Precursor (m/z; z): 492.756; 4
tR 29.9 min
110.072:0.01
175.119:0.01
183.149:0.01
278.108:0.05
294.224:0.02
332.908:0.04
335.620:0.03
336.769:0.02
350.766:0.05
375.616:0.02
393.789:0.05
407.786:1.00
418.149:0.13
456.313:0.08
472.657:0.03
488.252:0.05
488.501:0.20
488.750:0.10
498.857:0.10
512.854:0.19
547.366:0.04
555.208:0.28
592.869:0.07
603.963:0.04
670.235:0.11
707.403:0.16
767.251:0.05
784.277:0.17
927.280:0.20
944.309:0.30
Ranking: {"(tmt)-K(tmt)INPIC(cam)NDHY(ph)R": 0.99}
Modifications: a TMT 6/10/11-plex tag on the N-terminus, a TMT 6/10/11-plex tag on K1, carbamidomethylation on C6 and phosphorylation on Y10
Formula: C77[13C]8H137N22[15N]2O25PS
Bonds covered: 8 of 10
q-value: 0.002
Protein's organism: Homo sapiens
Order not fixed by the main ion series: K1-N3
Ion assignments:
imm. H 110.072
y1+ 175.119
y3++ 278.108
y4++ 335.620
b3++ 407.786
y2+ 418.149
b4++ 456.313
y6++ 472.657
parent-H2O++++ 488.252
parent-NH3++++ 488.501
parent-NH3++++ iso1 488.750
b5++ 512.854
y3+ 555.208
b6++ 592.869
y4+ 670.235
b8++ 707.403
y5-NH3+ 767.251
y5+ 784.277
y6-NH3+ 927.280
y6+ 944.309

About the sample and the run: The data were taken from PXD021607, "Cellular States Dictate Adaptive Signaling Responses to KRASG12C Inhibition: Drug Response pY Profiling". The sample comes from Homo sapiens. Conditions of this sample: material: KRAS G12C lung cancer cell lines; genotype: KRAS G12C; extract: phosphotyrosine peptide enrichment (anti-pY-1000 and IMAC). Digestion was done with trypsin. Run on Q Exactive.